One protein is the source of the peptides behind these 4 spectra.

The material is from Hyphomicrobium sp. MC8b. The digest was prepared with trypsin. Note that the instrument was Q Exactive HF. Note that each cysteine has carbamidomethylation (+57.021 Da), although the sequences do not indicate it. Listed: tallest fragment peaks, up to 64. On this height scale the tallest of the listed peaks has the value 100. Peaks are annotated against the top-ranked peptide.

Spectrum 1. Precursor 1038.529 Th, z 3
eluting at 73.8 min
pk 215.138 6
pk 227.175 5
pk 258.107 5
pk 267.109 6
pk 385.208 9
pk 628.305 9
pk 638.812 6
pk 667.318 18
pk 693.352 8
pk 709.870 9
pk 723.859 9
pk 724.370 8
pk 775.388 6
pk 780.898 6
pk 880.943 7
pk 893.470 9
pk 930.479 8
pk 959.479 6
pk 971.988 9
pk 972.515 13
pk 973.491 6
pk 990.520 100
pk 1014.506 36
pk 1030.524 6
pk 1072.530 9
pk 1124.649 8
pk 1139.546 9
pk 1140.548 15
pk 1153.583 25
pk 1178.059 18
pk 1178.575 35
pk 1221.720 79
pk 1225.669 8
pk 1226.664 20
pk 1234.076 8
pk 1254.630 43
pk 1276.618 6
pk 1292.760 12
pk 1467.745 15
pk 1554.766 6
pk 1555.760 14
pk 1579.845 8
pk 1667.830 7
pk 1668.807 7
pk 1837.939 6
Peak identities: 215.14 is b2, 227.18 is internal LL, 267.11 is internal HE, 385.21 is internal PSIS, 628.31 is b5, 638.81 is b11(2+), 667.32 is b12(2+), 693.35 is y7, 723.86 is b13(2+), 880.94 is b16(2+), 893.47 is y9, 930.48 is b17(2+), 971.99 is b18-H2O(2+), 972.52 is y10-H2O, 973.49 is y10-NH3, 990.52 is y10, 1139.55 is b10, 1153.58 is y11, 1254.63 is y12, 1276.62 is b11, 1467.75 is y14, 1554.77 is y15, 1667.83 is y16, 1837.94 is y18
Putative peptide: TLFHEFGHGLHGLLSNVTYPSISGTSVSR
Match confidence: 99%

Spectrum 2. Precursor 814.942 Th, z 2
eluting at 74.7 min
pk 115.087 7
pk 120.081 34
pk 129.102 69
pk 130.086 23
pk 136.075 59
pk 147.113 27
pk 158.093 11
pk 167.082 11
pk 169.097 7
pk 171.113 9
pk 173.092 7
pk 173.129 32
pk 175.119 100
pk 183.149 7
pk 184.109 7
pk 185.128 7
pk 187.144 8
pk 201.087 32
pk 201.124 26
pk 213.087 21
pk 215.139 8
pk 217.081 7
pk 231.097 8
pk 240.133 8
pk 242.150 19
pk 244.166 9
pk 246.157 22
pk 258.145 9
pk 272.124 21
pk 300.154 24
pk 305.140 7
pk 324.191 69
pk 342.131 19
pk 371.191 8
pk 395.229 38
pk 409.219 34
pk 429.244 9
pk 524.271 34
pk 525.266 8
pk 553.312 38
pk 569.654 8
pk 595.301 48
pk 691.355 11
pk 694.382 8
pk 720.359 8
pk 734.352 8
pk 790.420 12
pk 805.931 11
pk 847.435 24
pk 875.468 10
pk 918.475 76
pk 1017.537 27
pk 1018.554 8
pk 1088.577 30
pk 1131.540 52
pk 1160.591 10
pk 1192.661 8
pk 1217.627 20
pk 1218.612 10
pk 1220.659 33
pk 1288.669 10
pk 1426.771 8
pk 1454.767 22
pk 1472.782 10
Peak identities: 136.08 is imm(Y), 158.09 is y1-NH3, 171.11 is internal VA, 173.09 is internal AE-CO, 175.12 is y1, 185.13 is internal AL, 201.09 is internal AE, 242.15 is internal AVA, 246.16 is y2, 272.12 is internal AEA, 300.15 is internal VAE, 324.19 is b3, 371.19 is internal VAEA, 395.23 is b4, 409.22 is y3, 524.27 is b5, 553.31 is y10(2+), 595.30 is b6, 694.38 is b7, 734.35 is y6-NH3, 805.93 is p-H2O(2+), 847.44 is y7-NH3, 918.48 is y8-NH3, 1017.54 is y9-NH3, 1088.58 is y10-NH3, 1192.66 is a12, 1217.63 is y11-NH3, 1220.66 is b12, 1288.67 is y12-NH3, 1426.77 is a14, 1454.77 is b14
Putative peptide: [Gln->pyro-Glu]-QIVAEAVALRGEYAR
Match confidence: 99%

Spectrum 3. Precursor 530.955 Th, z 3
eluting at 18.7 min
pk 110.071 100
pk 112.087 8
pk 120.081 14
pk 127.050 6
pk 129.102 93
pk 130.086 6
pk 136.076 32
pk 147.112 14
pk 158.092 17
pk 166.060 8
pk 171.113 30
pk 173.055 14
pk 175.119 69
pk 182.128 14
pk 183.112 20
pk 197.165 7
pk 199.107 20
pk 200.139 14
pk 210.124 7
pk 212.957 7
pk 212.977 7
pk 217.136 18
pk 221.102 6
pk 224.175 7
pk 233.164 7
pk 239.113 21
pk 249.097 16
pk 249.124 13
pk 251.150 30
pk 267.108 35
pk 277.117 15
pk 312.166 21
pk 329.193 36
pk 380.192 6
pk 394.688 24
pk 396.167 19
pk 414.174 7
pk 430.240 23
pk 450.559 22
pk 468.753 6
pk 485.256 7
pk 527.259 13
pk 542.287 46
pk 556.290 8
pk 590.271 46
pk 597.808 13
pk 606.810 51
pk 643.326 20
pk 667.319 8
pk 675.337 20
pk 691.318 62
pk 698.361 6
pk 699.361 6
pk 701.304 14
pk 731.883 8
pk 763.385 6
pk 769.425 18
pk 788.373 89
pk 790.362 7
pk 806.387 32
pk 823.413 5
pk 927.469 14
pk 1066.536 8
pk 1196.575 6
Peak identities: 110.07 is imm(H), 112.09 is imm(R-NH3), 120.08 is imm(F), 136.08 is imm(Y), 158.09 is y1-NH3, 175.12 is y1, 224.18 is b2-H2O, 380.19 is internal LHE, 396.17 is internal HEF-H2O, 414.17 is internal HEF, 450.56 is y11(3+), 468.75 is y8(2+), 485.26 is y4-NH3, 527.26 is internal LHEF, 542.29 is y9(2+), 556.29 is y5-NH3, 597.81 is y10-H2O(2+), 606.81 is y10(2+), 643.33 is y6-NH3, 675.34 is y11(2+), 731.88 is y12(2+), 806.39 is y7-NH3, 823.41 is y7, 1066.54 is y9-NH3
Putative peptide: KLHEFIYSAGNRR
Match confidence: 99%

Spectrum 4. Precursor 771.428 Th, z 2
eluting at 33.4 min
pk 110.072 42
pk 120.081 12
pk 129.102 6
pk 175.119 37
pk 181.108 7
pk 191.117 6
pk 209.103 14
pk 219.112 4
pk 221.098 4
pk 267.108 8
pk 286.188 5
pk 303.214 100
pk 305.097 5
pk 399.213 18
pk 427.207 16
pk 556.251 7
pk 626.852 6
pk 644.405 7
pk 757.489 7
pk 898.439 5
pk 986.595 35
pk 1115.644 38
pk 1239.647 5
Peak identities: 110.07 is imm(H), 120.08 is imm(F), 175.12 is y1, 181.11 is internal AH-CO, 191.12 is a2, 209.10 is internal AH, 219.11 is b2, 267.11 is internal HE, 286.19 is y2-NH3, 303.21 is y2, 399.21 is a4, 427.21 is b4, 556.25 is b5, 626.85 is y10(2+), 644.41 is y5, 757.49 is y6, 898.44 is b8, 986.60 is y8, 1115.64 is y9, 1239.65 is b11
Putative peptide: FAAHETQILLDKR
Match confidence: 99%

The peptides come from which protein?
Peptidyl-dipeptidase Dcp (SAMN04488557_3270, A0A1I7NSJ6, Hyphomicrobium facile).

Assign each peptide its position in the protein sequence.
FAAHETQILLDKR (112-124), QIVAEAVALRGEYAR (273-287), TLFHEFGHGLHGLLSNVTYPSISGTSVSR (480-508), KLHEFIYSAGNRR (653-665).

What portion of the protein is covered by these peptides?
70/692 residues (10%).